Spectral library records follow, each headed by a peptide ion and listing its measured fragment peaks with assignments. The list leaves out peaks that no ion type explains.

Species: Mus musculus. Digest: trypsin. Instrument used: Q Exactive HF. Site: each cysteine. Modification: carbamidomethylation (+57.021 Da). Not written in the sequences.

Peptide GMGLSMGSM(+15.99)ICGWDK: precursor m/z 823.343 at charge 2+
129.102	54	y1-H2O
147.113	33	y1
159.092	49	imm. W
161.074	34	a2
173.129	22	internal LS-CO
189.069	92	b2
201.124	32	internal LS
240.134	13	internal GLS-H2O
246.091	100	b3
258.145	25	internal GLS
262.140	48	y2
404.141	9	internal CGW
448.220	12	y3
505.242	46	y4
519.163	10	internal CGWD
665.271	59	y5
778.359	18	y6
1005.447	62	y9-CH4SO
1069.444	21	y9
1136.485	25	y10-CH4SO
1223.514	21	y11-CH4SO
Certainty: strong
Also possible: GMGLSM(+15.99)GSMICGWDK (very weak)

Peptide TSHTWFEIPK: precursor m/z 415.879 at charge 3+
110.072	15	imm. H
120.081	52	imm. F
129.102	24	y1-H2O
130.086	10	y1-NH3
147.113	23	y1
159.092	15	imm. W
225.098	21	internal SH
226.155	23	y2-H2O
239.114	8	internal HT
244.165	100	y2
249.123	5	internal FE-CO
277.118	8	internal FE
288.135	12	internal TW
308.135	10	b3-H2O
326.146	14	b3
357.249	8	y3
409.181	11	b4-H2O
427.192	9	b4
468.284	4	y4-H2O
486.292	3	y4
595.262	3	b5-H2O
Certainty: very strong